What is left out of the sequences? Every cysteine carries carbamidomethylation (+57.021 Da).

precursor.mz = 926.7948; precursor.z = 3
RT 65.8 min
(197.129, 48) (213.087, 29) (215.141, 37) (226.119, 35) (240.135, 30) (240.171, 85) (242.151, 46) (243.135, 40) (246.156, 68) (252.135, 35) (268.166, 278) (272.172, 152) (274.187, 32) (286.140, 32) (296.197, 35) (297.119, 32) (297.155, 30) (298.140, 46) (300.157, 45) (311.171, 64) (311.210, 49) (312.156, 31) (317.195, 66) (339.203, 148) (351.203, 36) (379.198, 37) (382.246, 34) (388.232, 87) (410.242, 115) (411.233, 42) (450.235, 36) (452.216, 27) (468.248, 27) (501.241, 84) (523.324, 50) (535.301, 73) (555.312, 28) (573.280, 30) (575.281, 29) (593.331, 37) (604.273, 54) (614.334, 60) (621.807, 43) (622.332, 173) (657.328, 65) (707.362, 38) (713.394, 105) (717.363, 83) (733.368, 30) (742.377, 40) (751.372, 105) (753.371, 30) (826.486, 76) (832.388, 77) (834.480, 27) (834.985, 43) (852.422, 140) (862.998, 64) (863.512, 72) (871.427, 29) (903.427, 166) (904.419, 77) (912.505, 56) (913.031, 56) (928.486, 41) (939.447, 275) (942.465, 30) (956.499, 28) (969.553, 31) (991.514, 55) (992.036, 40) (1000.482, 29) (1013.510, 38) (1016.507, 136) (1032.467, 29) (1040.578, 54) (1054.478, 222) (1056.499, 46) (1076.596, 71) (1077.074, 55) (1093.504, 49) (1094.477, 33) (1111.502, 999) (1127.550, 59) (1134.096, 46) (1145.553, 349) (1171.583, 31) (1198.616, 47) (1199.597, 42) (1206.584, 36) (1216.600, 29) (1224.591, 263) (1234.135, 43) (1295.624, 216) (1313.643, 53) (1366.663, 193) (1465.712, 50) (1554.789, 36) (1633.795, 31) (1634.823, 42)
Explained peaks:
mz,ion
246.16,y2
317.20,y3
388.23,y4
535.30,y5
622.33,y6
751.37,y7
852.42,y8
939.45,y9
1054.48,y10
1111.50,y11
1224.59,y12
1295.62,y13
1366.66,y14
733.37,y15++
604.27,b6
717.36,b7
832.39,b8
903.43,b9
452.22,b9++
1016.51,b10
1145.55,b11
573.28,b11++
621.81,b12++
1313.64,b13
657.33,b13++
742.38,b15++
1554.79,b16
1093.50,y11-H2O
1094.48,y11-NH3
1206.58,y12-H2O
1127.55,b11-H2O
215.14,internal-LE-CO
242.15,internal-AVA
243.14,internal-LE
268.17,internal-PAV
286.14,internal-LGD
298.14,internal-EPA
300.16,internal-LDA
339.20,internal-PAVA
410.24,internal-PAVAA
523.32,internal-PAVAAL
Peptide candidates: {"AGDKTMLDALEPAVAALGDSTESFAAAR": 0.99}
Molecular formula: C118H192N32O43S
Theoretical neutral mass: 2777.3542 Da
Mass error: +3.0 ppm
Bond coverage: 21 of 27
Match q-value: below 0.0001
Stretches of unproven order: A1-M6, A27-R28

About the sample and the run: Taxonomy: Streptomyces peucetius subsp. caesius. Protein cleavage by trypsin. Note that the data were acquired on Q Exactive HF with HCD fragmentation.